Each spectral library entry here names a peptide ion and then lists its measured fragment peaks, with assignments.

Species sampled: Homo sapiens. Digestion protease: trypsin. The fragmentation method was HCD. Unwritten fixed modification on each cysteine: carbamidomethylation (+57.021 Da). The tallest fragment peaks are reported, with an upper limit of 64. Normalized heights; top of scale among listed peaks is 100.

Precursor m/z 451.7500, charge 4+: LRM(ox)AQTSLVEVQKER
BEGIN PEAKS
129.1026; 11,
161.0922; 5 "internal TS-CO",
173.1289; 30 "internal SL-CO",
175.1192; 26 "y1",
185.1641; 18 "internal LV-CO",
187.1442; 5,
189.0874; 6 "internal TS",
198.6403; 7,
201.1234; 36 "internal SL",
203.1221; 5,
209.1179; 17 "b3++",
213.1603; 6 "internal LV",
221.1510; 5,
229.1183; 22 "internal VE",
230.6385; 25,
244.6355; 8 "b4++",
253.1461; 41,
270.1920; 16 "b2",
276.6659; 9,
284.1601; 19,
294.6697; 5,
304.1620; 18 "y2",
330.1958; 6 "y5++",
336.6750; 5,
341.1767; 5,
356.8918; 15,
374.9036; 23,
385.7115; 15 "y6-H2O++",
393.6989; 6 "b7-H2O++",
394.7159; 16 "y6++",
417.2284; 20 "b3",
426.9885; 9,
427.2399; 19,
429.2405; 5,
432.2563; 30 "y3",
436.2414; 9,
442.9905; 17,
443.2394; 20,
443.4919; 24,
444.2513; 54 "y7++",
447.4931; 5 "precursor-NH3++++",
460.2732; 17 "a4",
475.2436; 5,
488.2638; 33 "b4",
500.7935; 49 "y8++",
505.2899; 9,
524.3351; 8,
543.2925; 6 "y4-NH3",
544.3090; 54 "y9++",
552.3298; 15 "b5-CH4SO",
558.9623; 6,
560.3180; 45 "y4",
588.3291; 5 "a5",
594.8339; 48 "y10++",
616.3236; 28 "b5",
659.3844; 55 "y5",
673.3651; 7,
677.3300; 7,
688.3687; 6,
788.4264; 100 "y6",
804.4084; 7 "b7",
887.4987; 48 "y7",
985.0908; 5,
1784.2959; 6
END PEAKS
Confidence in the match: confident

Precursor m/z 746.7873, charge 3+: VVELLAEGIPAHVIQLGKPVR
BEGIN PEAKS
110.0717; 3 "imm H",
136.0762; 2,
143.1184; 3,
171.1499; 34 "a2",
175.1199; 4 "y1",
185.1290; 3 "internal LA",
199.1450; 39 "b2",
201.0880; 4 "internal AE",
215.1396; 8 "internal EL-CO",
226.1202; 4,
227.1762; 4 "internal LL",
229.1192; 8 "internal VE",
243.1352; 9 "internal EL",
258.1096; 11 "internal AEG",
306.1571; 5 "internal PAH",
328.1880; 42 "b3",
338.2091; 4 "internal ELL-H2O",
342.2038; 13 "internal VEL",
343.2001; 8,
356.2201; 7 "internal ELL",
371.1942; 8 "internal LAEG",
371.2415; 11 "y3",
396.2491; 3,
405.2261; 6 "internal PAHV",
409.2467; 2,
413.2851; 5,
427.2567; 3 "internal ELLA",
441.2729; 28 "b4",
455.2899; 12 "internal VELL",
484.2794; 3,
499.3382; 3 "y4",
503.2446; 4,
509.3321; 2,
512.3099; 4,
518.3077; 4 "internal PAHVI",
526.3146; 5,
554.3590; 8 "b5",
556.3627; 10 "y5",
573.8610; 10 "y10++",
613.3243; 3,
614.3699; 2,
625.3894; 4 "b6",
649.3944; 3 "y12-NH3++",
657.9070; 100 "y12++",
669.4432; 8 "y6",
714.4507; 8 "y13++",
742.9594; 38 "y14++",
759.4543; 3,
797.5001; 12 "y7",
798.4830; 13 "y15-H2O++",
807.4808; 31 "y15++",
825.4785; 3,
842.9994; 77 "y16++",
899.5432; 33 "y17++",
910.5894; 20 "y8",
956.0812; 11 "y18++",
956.5837; 17 "y18++ isotope",
1009.6590; 14 "y9",
1011.6033; 5 "y19-H2O++",
1020.6078; 13 "y19++",
1021.1064; 18 "y19++ isotope",
1146.7173; 6 "y10",
1217.7490; 4 "y11",
1314.8068; 48 "y12"
END PEAKS
Confidence in the match: confident

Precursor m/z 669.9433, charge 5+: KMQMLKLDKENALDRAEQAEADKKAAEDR
BEGIN PEAKS
104.0529; 17 "imm M",
129.1022; 100,
149.0742; 7,
175.1188; 20 "y1",
226.1184; 7,
260.1059; 17,
290.1456; 16 "y2",
345.1821; 16 "y6++",
391.1463; 6 "internal MQM",
409.2292; 69 "y7++",
473.2779; 14,
490.2255; 13 "y4",
502.2657; 8 "y9++",
558.8170; 6 "b9++",
561.2623; 53 "y5",
632.3251; 7 "b5",
644.5230; 7,
644.7271; 6,
661.3364; 7,
663.1356; 8,
663.3358; 13,
663.5394; 9,
666.3519; 11,
666.5421; 44 "precursor-NH3^5",
666.7403; 52 "precursor-NH3^5 isotope",
666.9382; 64 "precursor-NH3^5 2nd isotope",
667.1382; 44 "precursor-NH3^5 3rd isotope",
667.3367; 26,
667.5352; 13,
689.3569; 33 "y6",
697.1127; 9,
697.3627; 16,
697.6146; 13,
701.0121; 11 "y19+++",
715.3729; 6,
740.3837; 7,
740.6323; 10,
740.8802; 8,
744.0311; 16 "y20+++",
765.1447; 6,
765.3945; 7,
768.1443; 10,
768.3912; 17,
768.6411; 11,
772.4024; 22,
772.6446; 32,
772.8983; 29,
781.7338; 8 "b20+++",
786.7263; 10 "y21+++",
794.1561; 7,
794.4019; 8,
800.4177; 8,
801.0551; 6,
801.3928; 11,
805.1635; 23,
805.4073; 45 "b21+++",
805.6456; 38,
805.8980; 27,
817.4542; 6 "y7",
825.0696; 8 "y22+++",
838.4151; 8,
843.7526; 30 "b22+++",
862.7640; 6 "y23+++",
988.5370; 6 "b8"
END PEAKS
Confidence in the match: confident